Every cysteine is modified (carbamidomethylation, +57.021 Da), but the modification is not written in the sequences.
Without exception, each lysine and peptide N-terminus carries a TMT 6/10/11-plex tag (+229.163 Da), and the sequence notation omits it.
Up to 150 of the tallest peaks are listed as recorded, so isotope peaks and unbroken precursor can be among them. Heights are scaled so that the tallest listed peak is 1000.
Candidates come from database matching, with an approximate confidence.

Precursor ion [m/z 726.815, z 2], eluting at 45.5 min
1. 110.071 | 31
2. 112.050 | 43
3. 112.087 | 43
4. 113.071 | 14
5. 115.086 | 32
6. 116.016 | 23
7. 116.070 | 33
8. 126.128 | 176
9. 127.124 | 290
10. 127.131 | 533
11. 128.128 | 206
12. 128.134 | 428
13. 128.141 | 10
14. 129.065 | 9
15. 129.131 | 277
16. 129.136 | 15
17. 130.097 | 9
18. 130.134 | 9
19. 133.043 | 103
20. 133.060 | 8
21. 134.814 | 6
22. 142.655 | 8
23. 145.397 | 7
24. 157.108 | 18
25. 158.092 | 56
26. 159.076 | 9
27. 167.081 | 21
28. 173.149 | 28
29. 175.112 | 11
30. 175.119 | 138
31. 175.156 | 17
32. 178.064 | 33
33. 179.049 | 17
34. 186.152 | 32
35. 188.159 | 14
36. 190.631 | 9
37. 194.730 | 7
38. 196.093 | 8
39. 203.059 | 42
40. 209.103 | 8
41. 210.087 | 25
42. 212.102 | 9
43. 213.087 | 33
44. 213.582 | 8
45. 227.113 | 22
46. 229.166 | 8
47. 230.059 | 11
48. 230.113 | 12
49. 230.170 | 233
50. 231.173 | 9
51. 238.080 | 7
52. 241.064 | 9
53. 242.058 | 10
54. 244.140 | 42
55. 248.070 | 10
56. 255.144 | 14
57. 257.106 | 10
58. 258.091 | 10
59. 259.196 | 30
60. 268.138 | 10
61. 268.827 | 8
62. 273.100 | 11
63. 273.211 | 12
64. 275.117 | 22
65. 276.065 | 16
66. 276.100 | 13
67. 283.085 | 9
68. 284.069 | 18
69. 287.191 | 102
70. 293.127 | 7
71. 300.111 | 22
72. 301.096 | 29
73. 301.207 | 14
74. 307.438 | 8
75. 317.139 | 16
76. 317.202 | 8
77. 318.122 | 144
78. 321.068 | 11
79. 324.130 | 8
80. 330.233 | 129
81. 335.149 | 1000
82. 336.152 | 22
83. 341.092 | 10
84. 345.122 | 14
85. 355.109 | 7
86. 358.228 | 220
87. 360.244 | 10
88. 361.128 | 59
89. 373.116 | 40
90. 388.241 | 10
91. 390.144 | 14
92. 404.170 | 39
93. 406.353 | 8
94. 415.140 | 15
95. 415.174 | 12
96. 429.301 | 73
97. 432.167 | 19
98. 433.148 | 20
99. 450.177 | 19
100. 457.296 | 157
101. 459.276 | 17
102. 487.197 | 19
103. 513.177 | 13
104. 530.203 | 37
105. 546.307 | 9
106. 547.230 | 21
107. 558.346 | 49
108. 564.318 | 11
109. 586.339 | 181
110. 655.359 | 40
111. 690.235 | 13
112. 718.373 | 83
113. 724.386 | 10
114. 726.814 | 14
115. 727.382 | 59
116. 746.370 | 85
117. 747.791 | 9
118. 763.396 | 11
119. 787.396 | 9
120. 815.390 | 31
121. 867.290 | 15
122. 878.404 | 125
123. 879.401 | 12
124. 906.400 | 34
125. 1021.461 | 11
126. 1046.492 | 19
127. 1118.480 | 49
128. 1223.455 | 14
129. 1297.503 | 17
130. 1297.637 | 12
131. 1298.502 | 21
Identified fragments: 175.12 y1+ +R, 335.15 y2+ +C, 450.18 y3+ +N[Deamidated], 547.23 y4+ +P, 867.29 y6+ +CC, 287.19 b1+ +G, 358.23 b2+ +A, 457.30 b3+ +V, 586.34 b4+ +E, 746.37 b5+ +C, 906.40 b6+ +C, 1118.48 b8+ +PN[Deamidated], 157.11 y1-H2O+, 158.09 y1-NH3+, 317.14 y2-H2O+, 318.12 y2-NH3+, 432.17 y3-H2O+, 433.15 y3-NH3+, 530.20 y4-NH3+, 690.24 y5-NH3+, 259.20 a1+, 330.23 a2+, 429.30 a3+, 558.35 a4+, 718.37 a5+, 878.40 a6+, 726.81 prec++, 213.09 internal-PN[Deamidated], 248.07 internal-N[Deamidated]C-CO, 258.09 internal-CP, 276.07 internal-N[Deamidated]C, 321.07 internal-CC, 373.12 internal-CPN[Deamidated], 112.09 R-NH3 immonium, 133.04 C(cam) immonium, 230.17 intact tag, 126.13 reporter, 127.12 reporter, 127.13 reporter, 128.13 reporter, 128.13 reporter, 128.14 reporter, 129.13 reporter, 129.14 reporter, 130.13 reporter, 231.17 intact tag M+1, 336.15 y2+ M+1, 879.40 a6+ M+1
First choice: GAVECCPN[Deamidated]CR, almost certain, 99%
Elemental formula: C53[13C]4H94N17[15N]O20S3; Monoisotopic mass: 1451.6158 Da; Explained intensity: 79%; Bond coverage: 9 of 9; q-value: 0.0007; Precursor neutral mass: 1451.615 Da; Order taken from the database: none

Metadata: Biological source: Homo sapiens. enzyme=trypsin. MS/MS acquired on Q Exactive.